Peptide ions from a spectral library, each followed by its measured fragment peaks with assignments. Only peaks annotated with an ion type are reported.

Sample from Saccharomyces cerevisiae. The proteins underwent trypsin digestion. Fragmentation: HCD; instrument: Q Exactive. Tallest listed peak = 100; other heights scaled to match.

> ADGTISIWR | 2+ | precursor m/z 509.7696
74.061(6) [Imm-T] 86.097(84) [Imm-L/I] 158.092(4) [y1-NH3] 159.091(5) [Imm-W] 175.119(32) [y1]
201.124(5) [IS internal] 226.083(22) [b3-H2O] 344.174(6) [y2-NH3] 361.199(32) [y2] 474.282(32) [y3]
500.763(80) [precursor-H2O++] 543.298(4) [y4-H2O] 561.314(100) [y4] 674.397(41) [y5] 775.447(20) [y6]
Est. probability: 85%
Not ruled out: AGDTISIWR (confidence 10%)